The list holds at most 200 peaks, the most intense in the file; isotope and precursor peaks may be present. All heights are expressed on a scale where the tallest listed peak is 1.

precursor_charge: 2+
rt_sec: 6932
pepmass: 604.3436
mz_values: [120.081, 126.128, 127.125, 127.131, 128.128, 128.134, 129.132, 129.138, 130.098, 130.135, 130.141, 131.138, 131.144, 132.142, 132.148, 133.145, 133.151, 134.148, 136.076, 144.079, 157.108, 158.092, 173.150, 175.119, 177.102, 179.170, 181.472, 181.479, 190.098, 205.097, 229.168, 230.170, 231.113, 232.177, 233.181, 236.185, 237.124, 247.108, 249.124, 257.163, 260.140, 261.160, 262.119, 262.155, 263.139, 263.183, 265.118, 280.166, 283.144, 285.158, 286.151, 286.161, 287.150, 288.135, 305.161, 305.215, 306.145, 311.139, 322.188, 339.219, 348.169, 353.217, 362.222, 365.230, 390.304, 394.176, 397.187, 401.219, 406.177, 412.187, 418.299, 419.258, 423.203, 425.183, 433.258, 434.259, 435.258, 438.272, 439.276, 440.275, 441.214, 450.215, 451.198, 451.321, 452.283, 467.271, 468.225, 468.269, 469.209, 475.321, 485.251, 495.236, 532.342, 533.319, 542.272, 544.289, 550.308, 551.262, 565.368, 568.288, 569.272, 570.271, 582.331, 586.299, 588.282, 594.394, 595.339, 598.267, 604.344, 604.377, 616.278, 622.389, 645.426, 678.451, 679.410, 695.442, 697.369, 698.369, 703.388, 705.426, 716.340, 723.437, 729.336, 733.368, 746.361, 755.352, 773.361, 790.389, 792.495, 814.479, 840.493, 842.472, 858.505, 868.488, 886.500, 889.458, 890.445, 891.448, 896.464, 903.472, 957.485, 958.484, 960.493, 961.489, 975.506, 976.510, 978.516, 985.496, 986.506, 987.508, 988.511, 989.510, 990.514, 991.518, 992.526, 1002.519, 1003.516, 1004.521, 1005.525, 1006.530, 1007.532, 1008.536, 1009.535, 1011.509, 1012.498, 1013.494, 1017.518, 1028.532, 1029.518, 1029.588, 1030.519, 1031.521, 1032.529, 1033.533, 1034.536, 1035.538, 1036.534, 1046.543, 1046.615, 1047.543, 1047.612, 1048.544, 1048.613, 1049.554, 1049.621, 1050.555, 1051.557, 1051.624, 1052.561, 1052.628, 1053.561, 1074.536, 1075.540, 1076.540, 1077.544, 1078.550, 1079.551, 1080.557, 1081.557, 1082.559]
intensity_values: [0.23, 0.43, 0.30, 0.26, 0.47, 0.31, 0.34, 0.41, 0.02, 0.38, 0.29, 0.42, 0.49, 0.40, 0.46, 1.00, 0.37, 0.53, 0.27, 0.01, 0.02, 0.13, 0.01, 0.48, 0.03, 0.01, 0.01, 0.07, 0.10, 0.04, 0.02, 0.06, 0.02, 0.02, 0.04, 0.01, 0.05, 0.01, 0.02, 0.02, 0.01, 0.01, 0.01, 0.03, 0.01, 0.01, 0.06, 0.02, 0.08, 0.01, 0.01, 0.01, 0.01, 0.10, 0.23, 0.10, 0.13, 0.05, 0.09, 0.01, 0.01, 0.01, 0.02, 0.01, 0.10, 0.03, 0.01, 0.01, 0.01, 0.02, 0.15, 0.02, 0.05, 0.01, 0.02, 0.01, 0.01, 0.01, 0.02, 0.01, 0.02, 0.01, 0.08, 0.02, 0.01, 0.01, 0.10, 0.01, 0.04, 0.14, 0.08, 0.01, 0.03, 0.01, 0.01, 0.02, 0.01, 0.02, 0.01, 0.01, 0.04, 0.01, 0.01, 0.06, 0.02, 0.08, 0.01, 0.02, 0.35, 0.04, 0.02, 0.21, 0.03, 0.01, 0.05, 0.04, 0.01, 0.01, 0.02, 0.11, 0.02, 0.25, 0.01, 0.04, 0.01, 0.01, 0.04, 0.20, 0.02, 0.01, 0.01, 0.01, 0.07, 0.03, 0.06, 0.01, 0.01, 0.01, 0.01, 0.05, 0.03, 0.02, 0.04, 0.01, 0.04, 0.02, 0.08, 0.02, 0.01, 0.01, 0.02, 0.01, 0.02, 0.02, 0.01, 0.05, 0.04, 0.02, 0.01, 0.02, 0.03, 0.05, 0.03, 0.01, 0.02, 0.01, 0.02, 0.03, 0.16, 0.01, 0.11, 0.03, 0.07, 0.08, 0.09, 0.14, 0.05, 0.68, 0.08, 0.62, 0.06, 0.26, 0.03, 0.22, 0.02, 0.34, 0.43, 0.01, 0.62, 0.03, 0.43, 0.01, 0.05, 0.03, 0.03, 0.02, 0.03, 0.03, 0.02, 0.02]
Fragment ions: immonium F = 120.081, tag reporter = 126.128, tag reporter = 127.125, tag reporter = 127.131, tag reporter = 128.128, tag reporter = 128.134, tag reporter = 129.132, tag reporter = 129.138, tag reporter = 130.135, tag reporter = 130.141, tag reporter = 131.138, tag reporter = 131.144, tag reporter = 132.142, tag reporter = 132.148, tag reporter = 133.145, tag reporter = 133.151, tag reporter = 134.148, immonium Y = 136.076, y1-18 = 157.108, y1-17 = 158.092, y1 = 175.119, int(GFT-18) = 288.135, y2-17 = 305.161, cleaved tag = 305.215, int(GFT) = 306.145, y2 = 322.188, a1 = 390.304, int(FTY-18) = 394.176, int(FTY) = 412.187, b1 = 418.299, y3-17 = 468.225, int(GFTY) = 469.209, b2 = 475.321, y3 = 485.251, y4-18 = 568.288, y4-17 = 569.272, y4-17 M+1 = 570.271, y4 = 586.299, a3 = 594.394, prec-18^2 = 595.339, prec^2 = 604.344, b3 = 622.389, a4 = 695.442, b4-18 = 705.426, y5-17 = 716.340, b4 = 723.437, y5 = 733.368, y6-17 = 773.361, y6 = 790.389, a5 = 858.505, b5-18 = 868.488, b5 = 886.500
Best candidate: [+304.2071]-IGFTYFR 0.99
Molecular formula: C53[13C]7H87N11[15N]2O13
Calculated monoisotopic mass: 1206.6722 Da
Mass error: +0.4 ppm
Cleavages seen: 6 of 6
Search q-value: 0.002
Organism: Mus musculus
Stretches of unproven order: none

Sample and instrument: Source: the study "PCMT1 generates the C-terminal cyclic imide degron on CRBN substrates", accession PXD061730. Species in the dataset: Homo sapiens and Mus musculus. Experimental condition: run type: fraction series; material: hippocampus; tmt channels: wild type and Crbn knockout mice (4 each); fraction: 14. The protein sample was treated with trypsin for digestion. Instrument: Orbitrap Eclipse, HCD.